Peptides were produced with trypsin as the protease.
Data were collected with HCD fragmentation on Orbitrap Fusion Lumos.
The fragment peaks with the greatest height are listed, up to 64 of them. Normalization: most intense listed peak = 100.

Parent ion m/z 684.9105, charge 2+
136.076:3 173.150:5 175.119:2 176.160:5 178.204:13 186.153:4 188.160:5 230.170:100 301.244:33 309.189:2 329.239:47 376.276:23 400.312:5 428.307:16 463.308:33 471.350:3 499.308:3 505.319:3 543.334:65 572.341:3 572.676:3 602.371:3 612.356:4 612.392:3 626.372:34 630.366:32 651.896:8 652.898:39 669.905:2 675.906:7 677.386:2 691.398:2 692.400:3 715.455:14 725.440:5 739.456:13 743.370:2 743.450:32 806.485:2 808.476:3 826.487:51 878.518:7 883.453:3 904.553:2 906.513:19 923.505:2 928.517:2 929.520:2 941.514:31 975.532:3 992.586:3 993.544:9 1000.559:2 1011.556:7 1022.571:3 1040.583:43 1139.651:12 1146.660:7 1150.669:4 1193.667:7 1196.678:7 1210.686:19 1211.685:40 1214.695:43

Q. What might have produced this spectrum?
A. (tmt)-VVDSLYSK(tmt) [firm, 99%]

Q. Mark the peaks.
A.
y1: 376.276
y2: 463.308
y3: 626.372
y4: 739.456
y5: 826.487
y6: 941.514
y7: 1040.583
b1: 329.239
b2: 428.307
b3: 543.334
b4: 630.366
b5: 743.450
b6: 906.513
b7: 993.544
y5-H2O: 808.476
y6-H2O: 923.505
y7-H2O: 1022.571
b4-H2O: 612.356
b5-H2O: 725.440
b7-H2O: 975.532
a1: 301.244
a2: 400.312
a4: 602.371
a5: 715.455
a6: 878.518
precursor-H2O^2: 675.906
imm Y: 136.076
tag ion: 230.170

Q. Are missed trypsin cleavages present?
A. The peptide contains none.

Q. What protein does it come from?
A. 26S proteasome non-ATPase regulatory subunit 11 (Psmd11, Q8BG32), residues 410 to 417.